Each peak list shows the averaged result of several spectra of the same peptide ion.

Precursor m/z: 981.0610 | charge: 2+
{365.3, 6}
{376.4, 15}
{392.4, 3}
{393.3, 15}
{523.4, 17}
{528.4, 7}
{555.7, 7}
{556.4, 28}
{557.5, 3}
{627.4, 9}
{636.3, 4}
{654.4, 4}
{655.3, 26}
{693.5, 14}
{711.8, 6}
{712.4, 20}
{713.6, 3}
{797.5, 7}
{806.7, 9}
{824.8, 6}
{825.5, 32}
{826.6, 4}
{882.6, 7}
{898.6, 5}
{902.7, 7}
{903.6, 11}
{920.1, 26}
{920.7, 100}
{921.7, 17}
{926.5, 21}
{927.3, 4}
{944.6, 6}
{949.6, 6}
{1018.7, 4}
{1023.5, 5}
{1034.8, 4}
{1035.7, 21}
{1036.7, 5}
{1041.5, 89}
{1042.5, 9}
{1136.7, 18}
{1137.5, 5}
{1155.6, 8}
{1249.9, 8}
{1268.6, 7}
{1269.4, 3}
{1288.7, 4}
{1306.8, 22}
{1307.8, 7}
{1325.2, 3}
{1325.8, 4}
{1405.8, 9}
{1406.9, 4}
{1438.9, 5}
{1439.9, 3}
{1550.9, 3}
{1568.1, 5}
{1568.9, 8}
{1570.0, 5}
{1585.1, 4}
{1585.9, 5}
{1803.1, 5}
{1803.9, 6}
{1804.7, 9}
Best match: (tmt)-YYVGLTN(deam)NLGLFK(tmt) (firm, 98%)
Chemical formula: C88[13C]8H147N17[15N]2O24
Monoisotopic mass: 1960.1075 Da
Share of listed intensity explained: 82%
Cleavages seen: 12 of 12
Matched peaks:
y1	376.4
y2	523.4
y4	693.5
y5	806.7
y6	920.7
y7	1035.7
y8	1136.7
y9	1249.9
y10	1306.8
y11	1405.8
b1	393.3
b2	556.4
b3	655.3
b4	712.4
b5	825.5
b6	926.5
b7	1041.5
b8	1155.6
b9	1268.6
b10	1325.8
b11	1438.9
b12	1585.9
y6-H2O	902.7
y6-NH3	903.6
y7-NH3	1018.7
y10-H2O	1288.7
y12-H2O	1550.9
a1	365.3
a2	528.4
a3	627.4
a5	797.5
a6	898.6
b2 isotope	557.5
b4 isotope	713.6
b5 isotope	826.6
y6 isotope	921.7
b6 isotope	927.3
y7 isotope	1036.7
b7 isotope	1042.5
y8 isotope	1137.5
b9 isotope	1269.4
y11 isotope	1406.9
b11 isotope	1439.9

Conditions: Source organism: Zea mays. The method of fragmentation was CID. MS2 resolution: low (0.5 m/z tolerance).